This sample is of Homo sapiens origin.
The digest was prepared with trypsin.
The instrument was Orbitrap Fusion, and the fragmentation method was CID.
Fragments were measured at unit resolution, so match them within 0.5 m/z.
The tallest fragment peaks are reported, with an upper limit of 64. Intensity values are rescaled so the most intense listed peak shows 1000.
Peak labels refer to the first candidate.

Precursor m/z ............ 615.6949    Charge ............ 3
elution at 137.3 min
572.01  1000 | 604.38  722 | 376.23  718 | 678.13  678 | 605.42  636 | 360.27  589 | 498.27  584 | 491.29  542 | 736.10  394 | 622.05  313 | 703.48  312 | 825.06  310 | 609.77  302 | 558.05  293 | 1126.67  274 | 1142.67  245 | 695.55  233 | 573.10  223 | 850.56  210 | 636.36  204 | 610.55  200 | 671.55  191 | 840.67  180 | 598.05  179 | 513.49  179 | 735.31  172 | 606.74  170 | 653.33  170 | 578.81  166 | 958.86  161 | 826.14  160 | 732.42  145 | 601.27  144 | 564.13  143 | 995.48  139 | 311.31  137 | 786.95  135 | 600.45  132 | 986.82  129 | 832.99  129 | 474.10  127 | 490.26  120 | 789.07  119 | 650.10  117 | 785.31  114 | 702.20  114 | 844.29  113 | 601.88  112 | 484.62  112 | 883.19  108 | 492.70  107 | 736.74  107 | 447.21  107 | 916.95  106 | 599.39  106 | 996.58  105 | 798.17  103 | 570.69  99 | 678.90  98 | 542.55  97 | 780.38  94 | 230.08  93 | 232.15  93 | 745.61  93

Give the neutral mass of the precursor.
By the relation M = (m/z − 1.00728) × 3, M is 1844.063 Da.

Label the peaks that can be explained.
b4++ (360.27) | y1 (376.23) | y2 (491.29) | b6++ (498.27) | y7++ (564.13) | b7++ (572.01) | y3 or b3 (604.38) | parent-H2O+++ (609.77) | b9++ (678.13) | y4 (703.48) | b10++ (735.31) | y5 (850.56) | b6 (995.48) | b6 isotope (996.58) | y7 (1126.67) | b7 (1142.67)

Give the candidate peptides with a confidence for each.
[+229.1629]-RAFDLYFVLDK[+229.1629] (99%)